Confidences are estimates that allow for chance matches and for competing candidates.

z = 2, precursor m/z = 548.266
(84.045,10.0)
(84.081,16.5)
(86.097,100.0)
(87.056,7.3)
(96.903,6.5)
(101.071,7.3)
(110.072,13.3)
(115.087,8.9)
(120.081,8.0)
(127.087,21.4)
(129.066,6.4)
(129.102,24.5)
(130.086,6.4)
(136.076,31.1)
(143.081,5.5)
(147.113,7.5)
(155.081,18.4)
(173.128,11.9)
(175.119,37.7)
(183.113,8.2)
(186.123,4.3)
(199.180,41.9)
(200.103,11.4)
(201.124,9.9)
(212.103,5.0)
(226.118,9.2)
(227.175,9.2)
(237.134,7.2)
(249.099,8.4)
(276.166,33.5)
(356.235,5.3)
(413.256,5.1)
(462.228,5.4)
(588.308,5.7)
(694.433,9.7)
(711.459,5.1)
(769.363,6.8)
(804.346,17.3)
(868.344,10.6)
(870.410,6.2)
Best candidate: GPATC[Carbamidomethyl]YSAIR [55%]
Peak annotations: 86.097 [immonium L/I] | 127.087 [a2] | 136.076 [immonium Y] | 155.081 [b2] | 175.119 [y1] | 226.118 [b3] | 769.363 [y6] | 870.410 [y7]

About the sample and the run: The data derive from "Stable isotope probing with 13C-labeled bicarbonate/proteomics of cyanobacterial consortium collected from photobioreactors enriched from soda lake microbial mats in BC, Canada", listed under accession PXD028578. Sample conditions: organism: cyanobacterial consortium (Candidatus Phormidium alkaliphilum with heterotrophic bacteria); material: cell pellet; treatment: 13C-bicarbonate (2% 13C); setting: stirred photobioreactor, 16:8 h light:dark. The protein sample was treated with trypsin for digestion. Acquired on Q Exactive with HCD.